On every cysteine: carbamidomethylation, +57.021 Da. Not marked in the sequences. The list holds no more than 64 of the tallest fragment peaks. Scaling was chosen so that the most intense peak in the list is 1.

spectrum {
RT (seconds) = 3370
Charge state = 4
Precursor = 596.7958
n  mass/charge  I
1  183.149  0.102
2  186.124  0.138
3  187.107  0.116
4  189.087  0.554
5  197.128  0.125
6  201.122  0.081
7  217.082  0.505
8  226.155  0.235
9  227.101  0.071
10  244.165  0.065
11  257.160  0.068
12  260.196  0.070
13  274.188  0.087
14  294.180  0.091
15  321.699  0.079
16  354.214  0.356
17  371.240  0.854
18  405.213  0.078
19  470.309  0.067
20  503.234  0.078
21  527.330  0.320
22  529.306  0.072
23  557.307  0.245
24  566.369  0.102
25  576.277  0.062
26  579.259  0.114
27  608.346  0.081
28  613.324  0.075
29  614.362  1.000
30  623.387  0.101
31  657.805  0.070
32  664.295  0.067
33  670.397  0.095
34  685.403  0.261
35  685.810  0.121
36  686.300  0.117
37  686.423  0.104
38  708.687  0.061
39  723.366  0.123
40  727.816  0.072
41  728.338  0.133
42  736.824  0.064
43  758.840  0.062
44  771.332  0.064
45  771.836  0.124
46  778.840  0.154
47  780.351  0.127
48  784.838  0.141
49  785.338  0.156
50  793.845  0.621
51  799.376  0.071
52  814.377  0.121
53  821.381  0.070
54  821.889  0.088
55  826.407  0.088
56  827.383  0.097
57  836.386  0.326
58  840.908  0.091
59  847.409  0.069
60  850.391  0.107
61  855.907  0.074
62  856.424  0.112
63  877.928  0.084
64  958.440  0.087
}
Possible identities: unidentified
Observed mass: 2383.154 Da

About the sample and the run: The protease here was trypsin. The fragmentation method was HCD, and the measurements were made on Q Exactive.